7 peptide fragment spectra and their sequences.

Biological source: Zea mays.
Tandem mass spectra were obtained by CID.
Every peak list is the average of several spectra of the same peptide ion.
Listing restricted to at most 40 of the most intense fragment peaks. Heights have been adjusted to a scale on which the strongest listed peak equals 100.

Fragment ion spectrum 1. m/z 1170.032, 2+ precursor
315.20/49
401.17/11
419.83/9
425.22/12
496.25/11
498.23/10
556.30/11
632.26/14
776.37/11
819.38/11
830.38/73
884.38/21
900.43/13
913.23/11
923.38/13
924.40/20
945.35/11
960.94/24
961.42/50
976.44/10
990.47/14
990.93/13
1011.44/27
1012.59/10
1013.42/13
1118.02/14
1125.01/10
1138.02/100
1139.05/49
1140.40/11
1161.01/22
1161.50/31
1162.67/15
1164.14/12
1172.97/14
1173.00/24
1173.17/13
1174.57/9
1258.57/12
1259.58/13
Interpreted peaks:
ion	m/z
y3	315.20
y9	830.38
y13	1258.57
y20^2	1011.44
b7	776.37
b8	923.38
b4-H2O	401.17
b5-H2O	498.23
prec-CH4SO^2	1138.02
prec-H2O^2	1161.01
prec-NH3^2	1161.50
y13 iso1	1259.58
Top hit: M(+15.99)GITPIM(+15.99)M(+15.99)SAGELESGNAGEPAK
Posterior probability: 0.90

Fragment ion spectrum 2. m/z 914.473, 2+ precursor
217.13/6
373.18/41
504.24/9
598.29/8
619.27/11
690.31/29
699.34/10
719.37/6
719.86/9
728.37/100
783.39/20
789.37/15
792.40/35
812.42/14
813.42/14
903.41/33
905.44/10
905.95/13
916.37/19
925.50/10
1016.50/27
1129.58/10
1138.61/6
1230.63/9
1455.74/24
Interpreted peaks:
ion	m/z
y5	504.24
y6	619.27
y7	690.31
y8	789.37
y9	903.41
y10	1016.50
y11	1129.58
y12	1230.63
y14	1455.74
y14^2	728.37
y15^2	792.40
b3	373.18
b5	598.29
b6	699.34
b7	812.42
b8	925.50
b10	1138.61
y14-H2O^2	719.37
y14-NH3^2	719.86
y15-H2O^2	783.39
a2	217.13
prec-NH3^2	905.95
b7 iso1	813.42
Top hit: MIQPQTLLNVADNSGAR
Posterior probability: 0.99

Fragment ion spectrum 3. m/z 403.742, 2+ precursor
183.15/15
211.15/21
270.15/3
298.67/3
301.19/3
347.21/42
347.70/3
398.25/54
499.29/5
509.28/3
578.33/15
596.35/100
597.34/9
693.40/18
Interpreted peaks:
ion	m/z
y3	301.19
y4	398.25
y5	499.29
y6	596.35
y6^2	298.67
y7	693.40
y7^2	347.21
b2	211.15
y6-H2O	578.33
a2	183.15
y7^2 iso1	347.70
y6 iso1	597.34
Top hit: LPPTPPGK
Posterior probability: 0.99

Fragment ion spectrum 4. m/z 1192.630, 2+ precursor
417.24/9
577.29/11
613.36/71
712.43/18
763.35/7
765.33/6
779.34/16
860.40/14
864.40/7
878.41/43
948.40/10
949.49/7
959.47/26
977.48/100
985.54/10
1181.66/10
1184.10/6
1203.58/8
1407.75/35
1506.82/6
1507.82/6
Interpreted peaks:
ion	m/z
y3	417.24
y5	613.36
y6	712.43
y8	985.54
y10	1181.66
y12	1407.75
y13	1506.82
b5	577.29
b7	779.34
b8	878.41
b9	977.48
b11	1203.58
b8-H2O	860.40
b9-H2O	959.47
a9	949.49
prec-NH3^2	1184.10
y13 iso1	1507.82
Top hit: LTSFQSDVVPEPVC(+57.02)IVPVIER
Posterior probability: 0.90

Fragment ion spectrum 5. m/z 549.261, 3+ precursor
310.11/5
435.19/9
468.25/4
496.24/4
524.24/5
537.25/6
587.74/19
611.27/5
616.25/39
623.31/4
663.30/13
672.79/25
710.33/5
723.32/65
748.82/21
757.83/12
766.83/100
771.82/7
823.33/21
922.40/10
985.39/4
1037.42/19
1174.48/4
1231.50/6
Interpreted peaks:
ion	m/z
y4	435.19
y6	663.30
y7	823.33
y8	922.40
y9	1037.42
y10	1174.48
y10^2	587.74
y11	1231.50
y11^2	616.25
y12^2	672.79
y13^2	723.32
y14^2	766.83
y14-H2O^2	757.83
int(GHD)	310.11
Top hit: LSTIGHDVC(+57.02)DLC(+57.02)GAK
Posterior probability: 0.99

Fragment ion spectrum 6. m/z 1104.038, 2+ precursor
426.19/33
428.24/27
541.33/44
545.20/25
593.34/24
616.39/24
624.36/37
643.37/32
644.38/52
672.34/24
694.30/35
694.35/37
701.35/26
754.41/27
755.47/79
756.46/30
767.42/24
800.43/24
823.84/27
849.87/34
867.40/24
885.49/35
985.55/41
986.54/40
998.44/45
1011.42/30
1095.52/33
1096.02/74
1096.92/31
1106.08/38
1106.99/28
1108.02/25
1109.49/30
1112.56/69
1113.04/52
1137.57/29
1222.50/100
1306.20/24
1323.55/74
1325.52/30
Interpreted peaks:
ion	m/z
y6	694.30
y11	1222.50
y12	1323.55
b4	428.24
b5	541.33
b7	755.47
b9	985.55
b6-H2O	624.36
prec-NH3^2	1095.52
b7 iso1	756.46
b9 iso1	986.54
prec-NH3^2 iso1	1096.02
Top hit: LVSQLTLETPTSDQLGC(+57.02)C(+57.02)GK
Posterior probability: 0.90

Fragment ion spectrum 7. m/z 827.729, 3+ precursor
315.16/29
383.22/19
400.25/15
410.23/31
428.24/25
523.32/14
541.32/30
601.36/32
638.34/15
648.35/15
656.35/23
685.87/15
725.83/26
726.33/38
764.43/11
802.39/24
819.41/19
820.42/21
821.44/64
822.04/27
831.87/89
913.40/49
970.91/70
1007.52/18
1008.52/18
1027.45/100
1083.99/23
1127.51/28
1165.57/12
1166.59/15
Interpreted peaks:
ion	m/z
y12^2	725.83
y14^2	831.87
y15^2	913.40
y16^2	970.91
y17^2	1027.45
y18^2	1083.99
y19^2	1127.51
b3	315.16
b4	428.24
b5	541.32
b6	656.35
b7	819.41
b4-H2O	410.23
b5-H2O	523.32
b6-H2O	638.34
b7-NH3	802.39
a4	400.25
prec-NH3^3	822.04
y12^2 iso1	726.33
Top hit: LNSILDYPDPNTHTFSDAFWK
Posterior probability: 0.90